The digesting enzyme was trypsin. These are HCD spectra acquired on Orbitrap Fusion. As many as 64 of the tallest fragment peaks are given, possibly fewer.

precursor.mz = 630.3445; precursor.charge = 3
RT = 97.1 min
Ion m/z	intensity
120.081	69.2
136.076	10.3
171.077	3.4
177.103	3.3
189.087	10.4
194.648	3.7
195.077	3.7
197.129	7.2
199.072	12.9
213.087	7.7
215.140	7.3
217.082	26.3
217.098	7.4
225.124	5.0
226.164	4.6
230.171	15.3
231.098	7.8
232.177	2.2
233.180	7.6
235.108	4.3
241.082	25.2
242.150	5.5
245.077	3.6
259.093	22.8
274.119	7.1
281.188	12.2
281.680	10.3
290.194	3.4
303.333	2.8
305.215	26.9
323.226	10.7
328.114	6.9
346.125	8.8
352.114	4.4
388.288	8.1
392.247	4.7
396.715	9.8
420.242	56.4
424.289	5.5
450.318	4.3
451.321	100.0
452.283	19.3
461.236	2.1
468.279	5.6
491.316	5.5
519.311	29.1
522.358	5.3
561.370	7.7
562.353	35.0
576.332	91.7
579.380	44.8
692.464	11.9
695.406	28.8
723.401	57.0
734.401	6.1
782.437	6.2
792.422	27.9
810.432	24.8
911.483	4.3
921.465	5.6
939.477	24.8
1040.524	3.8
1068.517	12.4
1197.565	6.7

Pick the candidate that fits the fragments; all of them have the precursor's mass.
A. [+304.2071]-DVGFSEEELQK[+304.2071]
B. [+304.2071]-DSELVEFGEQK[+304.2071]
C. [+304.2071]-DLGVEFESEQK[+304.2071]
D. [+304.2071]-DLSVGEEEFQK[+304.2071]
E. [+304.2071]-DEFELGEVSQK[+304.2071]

A, that is, [+304.2071]-DVGFSEEELQK[+304.2071]. The b and y ion matches total 13 for A, 5 for B, 5 for C, 5 for D and 5 for E.

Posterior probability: 99%
Peak labels: 120.081 [imm F]; 189.087 [SE-CO internal]; 199.072 [SE-H2O internal]; 217.082 [SE internal]; 217.098 [FS-H2O internal]; 226.164 [y1 2+]; 231.098 [EE-CO internal]; 235.108 [FS internal]; 241.082 [EE-H2O internal]; 242.150 [LQ internal]; 259.093 [EE internal]; 281.680 [y2-NH3 2+]; 290.194 [y2 2+]; 305.215 [intact tag]; 328.114 [SEE-H2O internal]; 346.125 [SEE internal]; 392.247 [a1]; 420.242 [b1]; 451.321 [y1]; 491.316 [a2]; 519.311 [b2]; 561.370 [y2-H2O]; 562.353 [y2-NH3]; 576.332 [b3]; 579.380 [y2]; 692.464 [y3]; 695.406 [a4]; 723.401 [b4]; 782.437 [a5]; 792.422 [b5-H2O]; 810.432 [b5]; 911.483 [a6]; 921.465 [b6-H2O]; 939.477 [b6]; 1040.524 [a7]; 1068.517 [b7]; 1197.565 [b8]